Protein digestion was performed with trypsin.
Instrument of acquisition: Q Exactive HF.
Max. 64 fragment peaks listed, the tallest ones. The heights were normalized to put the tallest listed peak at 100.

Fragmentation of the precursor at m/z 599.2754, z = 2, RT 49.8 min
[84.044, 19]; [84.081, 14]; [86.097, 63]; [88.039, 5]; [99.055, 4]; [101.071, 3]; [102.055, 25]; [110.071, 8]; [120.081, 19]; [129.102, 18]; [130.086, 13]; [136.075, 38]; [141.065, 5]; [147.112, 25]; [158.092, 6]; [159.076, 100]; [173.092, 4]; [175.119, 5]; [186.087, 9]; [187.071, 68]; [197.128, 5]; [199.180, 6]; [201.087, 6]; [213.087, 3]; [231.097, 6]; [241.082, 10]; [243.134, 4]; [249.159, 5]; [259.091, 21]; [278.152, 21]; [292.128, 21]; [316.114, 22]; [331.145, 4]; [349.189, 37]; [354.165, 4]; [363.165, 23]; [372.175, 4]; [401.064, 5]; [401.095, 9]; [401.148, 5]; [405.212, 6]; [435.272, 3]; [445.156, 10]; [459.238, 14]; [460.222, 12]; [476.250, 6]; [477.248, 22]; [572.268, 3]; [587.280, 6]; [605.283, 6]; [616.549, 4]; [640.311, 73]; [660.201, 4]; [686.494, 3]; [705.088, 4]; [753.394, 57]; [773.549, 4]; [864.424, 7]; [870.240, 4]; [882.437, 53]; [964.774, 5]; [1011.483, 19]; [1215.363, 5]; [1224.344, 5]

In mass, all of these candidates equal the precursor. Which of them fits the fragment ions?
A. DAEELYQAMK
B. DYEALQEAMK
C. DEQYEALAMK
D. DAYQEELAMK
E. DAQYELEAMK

Choice A, DAEELYQAMK.

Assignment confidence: 99%
Explained peaks: [(159.08, "a2"), (640.31, "y5"), (187.07, "b2"), (86.10, "Imm-L/I"), (753.39, "y6"), (882.44, "y7"), (136.08, "Imm-Y"), (349.19, "y3"), (102.06, "Imm-E"), (147.11, "y1"), (363.17, "internal YQA"), (477.25, "y4"), (316.11, "b3"), (292.13, "internal YQ"), (259.09, "internal EE"), (278.15, "y2"), (84.04, "Imm-E-H2O"), (1011.48, "y8"), (129.10, "y1-H2O"), (84.08, "Imm-K-NH3"), (459.24, "y4-H2O"), (130.09, "y1-NH3"), (460.22, "y4-NH3"), (241.08, "internal EE-H2O"), (445.16, "b4"), (864.42, "y7-H2O"), (231.10, "internal EE-CO"), (476.25, "internal LYQA"), (405.21, "internal LYQ"), (201.09, "internal AE"), (88.04, "a1"), (243.13, "internal EL"), (331.15, "internal QAM"), (354.17, "internal EEL-H2O"), (173.09, "internal AE-CO"), (372.18, "internal EEL"), (101.07, "Imm-Q")]